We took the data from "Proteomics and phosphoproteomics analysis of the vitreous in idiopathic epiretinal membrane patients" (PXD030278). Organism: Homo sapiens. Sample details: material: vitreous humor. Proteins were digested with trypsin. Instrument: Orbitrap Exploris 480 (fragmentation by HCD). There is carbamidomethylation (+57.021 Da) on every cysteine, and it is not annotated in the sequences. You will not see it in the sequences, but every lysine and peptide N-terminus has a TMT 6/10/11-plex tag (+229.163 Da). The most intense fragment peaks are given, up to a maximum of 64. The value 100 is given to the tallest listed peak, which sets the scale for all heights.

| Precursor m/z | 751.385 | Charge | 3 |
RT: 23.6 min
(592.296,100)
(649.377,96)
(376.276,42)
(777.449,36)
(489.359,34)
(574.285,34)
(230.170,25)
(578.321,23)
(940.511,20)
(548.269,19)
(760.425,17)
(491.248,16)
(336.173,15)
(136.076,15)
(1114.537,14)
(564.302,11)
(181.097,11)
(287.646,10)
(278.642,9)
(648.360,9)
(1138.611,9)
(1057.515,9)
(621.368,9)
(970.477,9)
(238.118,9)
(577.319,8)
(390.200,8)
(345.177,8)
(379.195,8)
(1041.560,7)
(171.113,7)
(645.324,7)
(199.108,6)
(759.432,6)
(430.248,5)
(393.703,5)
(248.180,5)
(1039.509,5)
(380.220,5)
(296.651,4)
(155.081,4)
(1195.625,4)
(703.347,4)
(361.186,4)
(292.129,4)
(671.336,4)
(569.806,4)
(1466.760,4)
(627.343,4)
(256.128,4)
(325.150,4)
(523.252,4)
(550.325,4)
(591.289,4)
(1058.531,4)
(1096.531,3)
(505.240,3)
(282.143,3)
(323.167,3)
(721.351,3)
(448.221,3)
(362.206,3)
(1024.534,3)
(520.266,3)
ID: CTTPPPSSGPTYQCLK
Confidence: firm, 99%
Other possibilities: none in contention
Chemical formula: C92[13C]8H160N22[15N]2O30S2; Intensity explained: 63%; Bonds covered: 12 of 15; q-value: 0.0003; Taxon: Homo sapiens; Stretches of unproven order: P6-S7, Q13-C14
Assigned peaks: {"y1": 376.28, "y2": 489.36, "y4": 777.45, "y5": 940.51, "y6": 1041.56, "y7": 1138.61, "y7^2": 569.81, "y8": 1195.63, "y11": 1466.76, "b1": 390.20, "b2": 491.25, "b3": 592.30, "b7": 970.48, "b8": 1057.52, "b9": 1114.54, "y4-17": 760.43, "y6-17": 1024.53, "b3-18": 574.29, "b4-18": 671.34, "b8-18": 1039.51, "b9-18": 1096.53, "a1": 362.21, "a3": 564.30, "internal GP": 155.08, "internal TP-28": 171.11, "internal TP-18": 181.10, "internal TP": 199.11, "internal GPT-18": 238.12, "internal GPT": 256.13, "internal PPS": 282.14, "internal YQ": 292.13, "internal PPPS": 379.20, "internal PPPSSG": 523.25, "imm. Y": 136.08, "tag ion": 230.17}